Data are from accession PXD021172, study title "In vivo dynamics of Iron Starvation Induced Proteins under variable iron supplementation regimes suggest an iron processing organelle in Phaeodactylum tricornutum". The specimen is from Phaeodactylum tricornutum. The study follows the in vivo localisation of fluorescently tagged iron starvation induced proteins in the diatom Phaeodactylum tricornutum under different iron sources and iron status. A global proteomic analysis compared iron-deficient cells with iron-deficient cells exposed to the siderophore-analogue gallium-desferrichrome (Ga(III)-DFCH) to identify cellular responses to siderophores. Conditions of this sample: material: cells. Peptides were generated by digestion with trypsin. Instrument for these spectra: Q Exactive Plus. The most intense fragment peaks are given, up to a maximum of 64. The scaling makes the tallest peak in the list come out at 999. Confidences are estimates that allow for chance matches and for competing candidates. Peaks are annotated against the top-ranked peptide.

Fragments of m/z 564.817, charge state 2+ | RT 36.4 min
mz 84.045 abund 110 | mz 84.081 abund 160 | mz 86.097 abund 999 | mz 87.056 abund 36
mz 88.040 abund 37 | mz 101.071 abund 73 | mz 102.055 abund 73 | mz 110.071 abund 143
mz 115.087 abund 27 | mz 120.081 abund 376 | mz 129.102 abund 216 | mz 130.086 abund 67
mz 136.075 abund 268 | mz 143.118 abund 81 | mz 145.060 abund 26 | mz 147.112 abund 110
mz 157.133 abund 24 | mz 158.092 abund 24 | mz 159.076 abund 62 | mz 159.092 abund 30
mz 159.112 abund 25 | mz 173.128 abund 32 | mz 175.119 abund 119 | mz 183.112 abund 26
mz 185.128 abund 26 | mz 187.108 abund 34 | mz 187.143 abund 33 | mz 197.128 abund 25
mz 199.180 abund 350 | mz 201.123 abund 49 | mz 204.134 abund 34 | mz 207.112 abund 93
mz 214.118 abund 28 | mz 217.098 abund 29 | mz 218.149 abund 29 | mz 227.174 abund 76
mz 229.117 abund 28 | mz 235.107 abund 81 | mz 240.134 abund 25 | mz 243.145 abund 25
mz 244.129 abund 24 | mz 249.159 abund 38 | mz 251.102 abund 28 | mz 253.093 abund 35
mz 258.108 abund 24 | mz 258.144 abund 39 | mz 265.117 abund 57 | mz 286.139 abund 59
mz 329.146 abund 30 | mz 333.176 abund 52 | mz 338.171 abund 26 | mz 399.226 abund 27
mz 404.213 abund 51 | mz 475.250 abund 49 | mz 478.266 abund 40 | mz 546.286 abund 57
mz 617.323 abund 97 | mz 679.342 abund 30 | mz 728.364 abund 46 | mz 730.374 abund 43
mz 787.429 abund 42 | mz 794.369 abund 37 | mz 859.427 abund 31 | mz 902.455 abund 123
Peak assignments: 147.112 -> y1 +K; 333.176 -> y2 +E(cam); 404.213 -> y3 +A; 475.250 -> y4 +A; 546.286 -> y5 +A; 617.323 -> y6 +A; 787.429 -> y8 +GI; 902.455 -> y9 +D; 227.174 -> b2 +LI; 399.226 -> b4 +DG; 129.102 -> y1-H2O; 130.086 -> y1-NH3; 199.180 -> a2; 157.133 -> int(IA-CO); 185.128 -> int(IA); 201.123 -> int(ID-CO); 214.118 -> int(AAA); 229.117 -> int(ID); 258.108 -> int(AE(cam)); 286.139 -> int(IDG); 329.146 -> int(AAE(cam)); 84.081 -> immonium K-NH3; 86.097 -> immonium L/I; 88.040 -> immonium D
Top candidate: LIDGIAAAAE(cam)K
Confidence: moderate, 75%
Alternative assignments: none of these, very low, 25%
Precursor neutral mass: 1127.619 Da